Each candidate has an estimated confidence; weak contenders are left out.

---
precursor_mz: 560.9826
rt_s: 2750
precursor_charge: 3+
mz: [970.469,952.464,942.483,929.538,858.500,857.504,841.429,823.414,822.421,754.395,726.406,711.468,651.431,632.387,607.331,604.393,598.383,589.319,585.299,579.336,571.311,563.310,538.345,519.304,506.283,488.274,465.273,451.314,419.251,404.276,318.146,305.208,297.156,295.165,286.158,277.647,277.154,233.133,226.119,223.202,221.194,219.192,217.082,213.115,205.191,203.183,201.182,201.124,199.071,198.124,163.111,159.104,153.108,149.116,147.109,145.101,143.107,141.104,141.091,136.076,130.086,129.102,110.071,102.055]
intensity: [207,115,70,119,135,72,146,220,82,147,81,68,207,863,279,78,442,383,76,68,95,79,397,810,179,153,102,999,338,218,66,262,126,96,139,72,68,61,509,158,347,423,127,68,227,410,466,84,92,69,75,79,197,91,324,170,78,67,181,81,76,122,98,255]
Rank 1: (itraq8)-NSTFSELFK(itraq8) - very high
Precursor mass error: -5.0 ppm
Explained intensity: 33%
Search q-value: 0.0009
Source protein: Transketolase (TKT, A0A8C2SJN3)
Location: 344-352
Species: Capra hircus
Order not shown by the fragments: none
Peak annotations:
102.055,imm E
305.208,whole tag
419.251,b1
451.314,y1
488.274,b2-H2O
506.283,b2
579.336,a3
589.319,b3-H2O
598.383,y2
607.331,b3
711.468,y3
726.406,a4
754.395,b4
823.414,b5-H2O
841.429,b5
952.464,b6-H2O
970.469,b6

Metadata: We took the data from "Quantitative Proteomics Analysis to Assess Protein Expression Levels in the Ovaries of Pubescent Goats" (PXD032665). The biological material was derived from Capra hircus. Experimental condition: strain: Anhui white goat; material: ovary; itraq mix: prepubertal and pubertal ovaries. The protease used was trypsin. Data were collected on Q Exactive HF.